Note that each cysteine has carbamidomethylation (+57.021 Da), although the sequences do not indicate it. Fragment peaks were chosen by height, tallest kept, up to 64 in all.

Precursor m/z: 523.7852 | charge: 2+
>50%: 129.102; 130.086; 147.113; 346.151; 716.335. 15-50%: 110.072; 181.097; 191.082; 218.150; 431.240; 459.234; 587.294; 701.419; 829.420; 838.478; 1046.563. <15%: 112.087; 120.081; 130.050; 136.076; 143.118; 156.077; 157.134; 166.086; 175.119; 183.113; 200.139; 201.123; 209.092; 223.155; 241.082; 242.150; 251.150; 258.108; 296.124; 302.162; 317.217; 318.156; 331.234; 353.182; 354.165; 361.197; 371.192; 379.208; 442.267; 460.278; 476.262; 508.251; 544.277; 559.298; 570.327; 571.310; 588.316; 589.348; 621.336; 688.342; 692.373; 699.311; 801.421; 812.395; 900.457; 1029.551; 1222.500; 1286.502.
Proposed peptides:
#1 (pyro)-QPHLQELAK: very high, 99%
Elemental formula: C47H75N13O14 | Calculated monoisotopic mass: 1045.5556 Da | Error: +0.2 ppm | Explained intensity: 90% | Protein: Tyrosine--tRNA ligase (LOC126913064, A0A2H1V1Y3) | Species: Spodoptera frugiperda
Fragment assignments: {"147.113": "y1 +K", "218.150": "y2 +A", "331.234": "y3 +L", "460.278": "y4 +E", "701.419": "y6 +LQ", "838.478": "y7 +H", "209.092": "b2 +(pyro)-QP", "346.151": "b3 +H", "459.234": "b4 +L", "587.294": "b5 +Q", "716.335": "b6 +E", "829.420": "b7 +L", "900.457": "b8 +A", "129.102": "y1-H2O", "130.086": "y1-NH3", "200.139": "y2-H2O", "201.123": "y2-NH3", "442.267": "y4-H2O", "570.327": "y5-H2O", "571.310": "y5-NH3", "191.082": "b2-H2O", "699.311": "b6-NH3", "812.395": "b7-NH3", "181.097": "a2", "318.156": "a3", "431.240": "a4", "559.298": "a5", "688.342": "a6", "801.421": "a7", "1046.563": "precursor", "223.155": "int HL-CO", "242.150": "int LQ", "251.150": "int HL", "258.108": "int QE", "353.182": "int LQE-H2O", "371.192": "int LQE", "379.208": "int HLQ", "476.262": "int PHLQ", "508.251": "int HLQE", "110.072": "immonium H"}

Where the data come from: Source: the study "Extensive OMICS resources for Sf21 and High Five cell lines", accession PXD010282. Species in the dataset: Spodoptera frugiperda and Trichoplusia ni. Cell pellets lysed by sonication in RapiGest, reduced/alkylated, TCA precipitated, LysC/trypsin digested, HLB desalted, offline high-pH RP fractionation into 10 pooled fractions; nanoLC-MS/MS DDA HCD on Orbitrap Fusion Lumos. The proteins underwent trypsin digestion. Processing: isotope clusters collapsed and converted to charge 1; other peaks left as measured.